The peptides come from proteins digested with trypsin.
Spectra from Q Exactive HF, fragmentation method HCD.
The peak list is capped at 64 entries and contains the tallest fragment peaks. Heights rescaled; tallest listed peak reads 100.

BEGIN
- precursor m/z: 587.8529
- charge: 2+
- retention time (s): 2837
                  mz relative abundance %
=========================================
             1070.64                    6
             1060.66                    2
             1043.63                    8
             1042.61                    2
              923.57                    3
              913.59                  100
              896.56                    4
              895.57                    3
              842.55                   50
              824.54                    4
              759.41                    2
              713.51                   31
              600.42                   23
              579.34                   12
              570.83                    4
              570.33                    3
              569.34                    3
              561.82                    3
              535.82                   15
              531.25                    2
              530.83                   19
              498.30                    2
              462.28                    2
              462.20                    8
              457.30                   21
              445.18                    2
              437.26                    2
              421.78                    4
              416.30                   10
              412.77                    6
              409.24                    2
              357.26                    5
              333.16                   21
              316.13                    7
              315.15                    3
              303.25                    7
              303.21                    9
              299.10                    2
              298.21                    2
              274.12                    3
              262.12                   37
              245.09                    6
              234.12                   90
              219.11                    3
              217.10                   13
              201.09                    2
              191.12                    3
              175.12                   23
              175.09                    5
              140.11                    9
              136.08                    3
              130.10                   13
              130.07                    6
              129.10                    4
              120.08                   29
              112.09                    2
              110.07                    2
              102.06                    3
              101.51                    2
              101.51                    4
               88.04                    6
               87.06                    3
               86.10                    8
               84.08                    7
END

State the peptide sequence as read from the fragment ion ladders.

In neutral form, the 2+ precursor at m/z 587.8529 has a mass of 1173.691 Da.

y ladder as read from the C-terminus, with water plus a proton (19.018) as the base:
y1 175.12: +156.10 = R
y2 303.21: +128.09 = K
y3 416.30: +113.09 = L/I
y? 600.42: +184.12 = possibly A + L/I
y? 713.51: +113.09 = L/I
y? 842.55: +129.04 = E
y? 913.59: +71.04 = A
y? 1060.66: +147.07 = F
Final y -> MH+: 114.04 = N

b ions: N-terminus first, starting mass one proton (1.007):
b2 262.12: +261.11 = possibly F + N
b3 333.16: +71.04 = A
b4 462.20: +129.04 = E
b? 759.41: +297.21 = a gap that this step does not resolve
From: last b ion; to: whole peptide (MH+ - H2O); difference: 397.28 = a gap that this step does not resolve

From these steps alone: NFAEL<gap 184.12>LKR. Mass does not tell L from I, so L stands for either.

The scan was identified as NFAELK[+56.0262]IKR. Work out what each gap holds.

184.12 = K[+56.0262] (calculated 184.121)
Peptide mass: 1173.687 Da (calculated).

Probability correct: 0.90
Identified fragments:
| m/z | ion |
|---|---|
| 175.12 | y1 |
| 303.21 | y2 |
| 416.30 | y3 |
| 600.42 | y4 |
| 713.51 | y5 |
| 357.26 | y5^2+ |
| 842.55 | y6 |
| 421.78 | y6^2+ |
| 913.59 | y7 |
| 457.30 | y7^2+ |
| 1060.66 | y8 |
| 530.83 | y8^2+ |
| 262.12 | b2 |
| 333.16 | b3 |
| 462.20 | b4 |
| 759.41 | b6 |
| 824.54 | y6-18 |
| 412.77 | y6-18^2+ |
| 895.57 | y7-18 |
| 896.56 | y7-17 |
| 1043.63 | y8-17 |
| 245.09 | b2-17 |
| 315.15 | b3-18 |
| 316.13 | b3-17 |
| 445.18 | b4-17 |
| 87.06 | a1 |
| 234.12 | a2 |
| 579.34 | p-17^2+ |
| 191.12 | int. FA-28 |
| 201.09 | int. AE |
| 219.11 | int. FA |
| 298.21 | int. LK[+56.0262] |
| 498.30 | int. AELK[+56.0262] |
| 84.08 | imm. K-17 |
| 86.10 | imm. L/I |
| 102.06 | imm. E |
| 112.09 | imm. R-17 |
| 120.08 | imm. F |